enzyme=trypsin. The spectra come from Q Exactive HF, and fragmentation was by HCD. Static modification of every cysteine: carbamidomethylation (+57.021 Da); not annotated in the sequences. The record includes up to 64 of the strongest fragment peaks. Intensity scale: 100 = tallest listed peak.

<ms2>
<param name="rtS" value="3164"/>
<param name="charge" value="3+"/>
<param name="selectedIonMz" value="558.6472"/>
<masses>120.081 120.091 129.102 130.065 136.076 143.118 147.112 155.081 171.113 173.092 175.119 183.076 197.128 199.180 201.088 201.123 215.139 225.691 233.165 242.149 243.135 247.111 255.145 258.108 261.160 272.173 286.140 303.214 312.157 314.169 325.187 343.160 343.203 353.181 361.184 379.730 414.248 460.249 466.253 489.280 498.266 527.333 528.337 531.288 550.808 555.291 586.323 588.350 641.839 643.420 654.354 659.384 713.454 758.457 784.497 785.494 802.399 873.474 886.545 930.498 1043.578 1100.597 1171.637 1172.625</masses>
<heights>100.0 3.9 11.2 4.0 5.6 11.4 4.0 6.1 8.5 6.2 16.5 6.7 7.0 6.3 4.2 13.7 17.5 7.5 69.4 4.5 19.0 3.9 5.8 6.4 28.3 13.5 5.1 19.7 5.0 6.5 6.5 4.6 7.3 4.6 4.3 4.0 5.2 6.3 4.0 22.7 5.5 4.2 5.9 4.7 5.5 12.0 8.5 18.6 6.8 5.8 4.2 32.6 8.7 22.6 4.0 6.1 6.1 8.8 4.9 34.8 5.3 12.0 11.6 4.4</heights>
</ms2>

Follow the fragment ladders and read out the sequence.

Precursor at m/z 558.6472 and 3+, hence neutral mass 1672.920 Da.

The y ladder begins at 19.018 (water plus a proton) and is read from the C-terminus:
y1 147.112: +128.094 = K
y2 303.214: +156.102 = R
y? 489.280: +186.066 = a gap consistent with W, or A + D, or E + G
y? 588.350: +99.070 = V
y? 659.384: +71.034 = A
y? 758.457: +99.073 = V
y? 873.474: +115.017 = D
y? 930.498: +57.024 = G
y? 1043.578: +113.080 = L/I
y? 1100.597: +57.019 = G
y? 1171.637: +71.040 = A
Step from the last y ion to MH+: 502.29 = an unassigned stretch

From these steps alone: {502.29}AGLGDVAV{186.066}RK. L = Leu or Ile.

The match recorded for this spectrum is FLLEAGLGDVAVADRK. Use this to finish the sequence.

502.29 = FLLE (calculated 502.279)
186.066 = AD (calculated 186.064)
Peptide mass: 1672.915 Da (calculated).

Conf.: almost certain
Ions assigned:
  120.081 imm(F)
  233.165 a2
  930.498 y9
  659.384 y6
  261.160 b2
  489.280 y4
  758.457 y7
  303.214 y2
  243.135 internal LE
  588.350 y5
  215.139 internal LE-CO
  1100.597 y11
  1171.637 y12
  143.118 internal GL-CO
  129.102 y1-H2O
  873.474 y8
  586.323 y12^2
  171.113 internal GL
  641.839 y13-H2O^2
  183.076 internal EA-H2O
  314.169 internal LEA
  258.108 internal EAG
  173.092 internal EA-CO
  550.808 y11^2
  1043.578 y10
  286.140 internal LGD
  343.160 internal GLGD
  242.149 internal AGL
  201.088 internal EA
  379.730 y7^2
  147.112 y1